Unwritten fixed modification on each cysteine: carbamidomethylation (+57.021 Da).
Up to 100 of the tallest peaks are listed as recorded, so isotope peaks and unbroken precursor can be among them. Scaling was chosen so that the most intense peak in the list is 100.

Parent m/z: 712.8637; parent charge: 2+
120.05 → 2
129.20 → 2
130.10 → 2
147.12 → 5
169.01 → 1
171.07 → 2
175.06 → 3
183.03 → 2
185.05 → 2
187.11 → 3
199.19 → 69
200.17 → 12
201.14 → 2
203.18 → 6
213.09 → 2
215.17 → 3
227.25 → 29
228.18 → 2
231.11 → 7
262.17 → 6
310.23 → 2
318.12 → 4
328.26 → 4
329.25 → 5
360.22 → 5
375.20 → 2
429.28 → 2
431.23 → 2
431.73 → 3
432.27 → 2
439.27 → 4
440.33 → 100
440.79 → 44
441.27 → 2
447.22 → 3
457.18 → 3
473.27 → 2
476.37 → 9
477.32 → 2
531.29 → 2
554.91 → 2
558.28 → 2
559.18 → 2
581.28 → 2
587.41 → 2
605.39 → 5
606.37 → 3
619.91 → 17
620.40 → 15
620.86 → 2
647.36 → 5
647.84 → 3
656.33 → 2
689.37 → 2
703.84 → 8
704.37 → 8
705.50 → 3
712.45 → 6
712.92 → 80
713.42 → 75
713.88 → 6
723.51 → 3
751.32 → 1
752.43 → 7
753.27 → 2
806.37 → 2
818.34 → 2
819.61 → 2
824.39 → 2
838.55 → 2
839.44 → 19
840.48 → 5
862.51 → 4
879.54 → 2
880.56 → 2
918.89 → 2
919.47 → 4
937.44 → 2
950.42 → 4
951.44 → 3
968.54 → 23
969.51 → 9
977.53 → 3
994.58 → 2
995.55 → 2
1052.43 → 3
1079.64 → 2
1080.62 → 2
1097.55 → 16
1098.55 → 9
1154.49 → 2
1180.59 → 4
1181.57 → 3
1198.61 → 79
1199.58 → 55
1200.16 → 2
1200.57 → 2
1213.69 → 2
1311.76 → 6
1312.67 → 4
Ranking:
* IITEESFETLDK | 99%
Explained intensity: 43%
Organism: Nitrosopumilus maritimus
Observed mass: 1423.713 Da
Order not fixed by the main ion series: none
Peak annotations:
immonium F: 120.05
y1: 147.12
a2: 199.19
b2: 227.25
y2: 262.17
b3-18: 310.23
b3: 328.26
y3: 375.20
b4-18: 439.27
b4: 457.18
y4: 476.37
y4 isotope: 477.32
a5: 558.28
y5-18: 587.41
y5: 605.39
y5 isotope: 606.37
y6: 752.43
y6 isotope: 753.27
y7: 839.44
y7 isotope: 840.48
y8-18: 950.42
y8: 968.54
y8 isotope: 969.51
y9-18: 1079.64
y9: 1097.55
y9 isotope: 1098.55
y10-18: 1180.59
y10: 1198.61
y10 isotope: 1199.58
y11: 1311.76
y11 isotope: 1312.67

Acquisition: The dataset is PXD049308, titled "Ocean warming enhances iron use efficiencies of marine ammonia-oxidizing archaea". Origin (species): Nitrosopumilus maritimus SCM1. Experimental condition: strain: SCM1; material: whole cells; medium: trace metal clean medium with 1 mM ammonia. The protein sample was treated with trypsin for digestion. For these measurements the instrument was Orbitrap Fusion. Fragments were measured at unit resolution, so match them within 0.5 m/z.